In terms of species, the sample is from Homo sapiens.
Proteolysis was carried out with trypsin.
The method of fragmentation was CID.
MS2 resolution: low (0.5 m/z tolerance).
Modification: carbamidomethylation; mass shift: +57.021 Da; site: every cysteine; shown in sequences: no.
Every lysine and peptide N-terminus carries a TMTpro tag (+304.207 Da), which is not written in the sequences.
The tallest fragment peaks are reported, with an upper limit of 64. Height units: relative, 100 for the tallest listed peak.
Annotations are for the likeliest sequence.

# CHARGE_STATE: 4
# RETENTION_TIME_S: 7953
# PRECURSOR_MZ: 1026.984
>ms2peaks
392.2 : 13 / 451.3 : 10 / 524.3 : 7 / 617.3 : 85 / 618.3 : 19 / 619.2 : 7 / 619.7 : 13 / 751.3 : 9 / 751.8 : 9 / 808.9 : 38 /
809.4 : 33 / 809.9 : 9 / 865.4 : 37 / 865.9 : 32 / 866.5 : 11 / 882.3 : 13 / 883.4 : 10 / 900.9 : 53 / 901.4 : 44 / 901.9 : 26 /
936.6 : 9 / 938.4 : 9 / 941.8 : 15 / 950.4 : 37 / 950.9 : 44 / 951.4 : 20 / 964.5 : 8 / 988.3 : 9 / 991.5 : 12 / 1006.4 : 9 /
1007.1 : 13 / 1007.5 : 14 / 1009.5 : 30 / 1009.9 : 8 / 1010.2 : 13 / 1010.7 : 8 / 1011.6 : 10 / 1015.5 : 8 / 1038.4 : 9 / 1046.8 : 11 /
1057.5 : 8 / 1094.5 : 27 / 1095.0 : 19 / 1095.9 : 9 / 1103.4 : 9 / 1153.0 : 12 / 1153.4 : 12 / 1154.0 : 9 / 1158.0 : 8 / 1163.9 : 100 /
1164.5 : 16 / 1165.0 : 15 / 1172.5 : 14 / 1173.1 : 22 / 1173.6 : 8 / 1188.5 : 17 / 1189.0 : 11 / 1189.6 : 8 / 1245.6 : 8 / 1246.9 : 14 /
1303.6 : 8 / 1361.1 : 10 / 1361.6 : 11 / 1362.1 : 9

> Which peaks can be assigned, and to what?
b1 = 392.2, y1 = 451.3, b3 = 617.3, b3 13C = 618.3, y10^2+ = 808.9, y11^2+ = 865.9, b6 = 882.3, y12^2+ = 900.9, y13^2+ = 950.4, y14^2+ = 1007.1, b7 = 1011.6, b16^2+ = 1046.8, y15^2+ = 1057.5, b17-18^2+ = 1094.5, b17^2+ = 1103.4, b18^2+ = 1153.0, y27^3+ or y17-18^2+ = 1163.9, y17^2+ = 1172.5, b19^2+ = 1188.5, y19^2+ = 1303.6, y20^2+ = 1361.6

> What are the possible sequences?
- SPQPPAEEDEDDFDDTLVAIDTYNCDLHFK, probability 0.99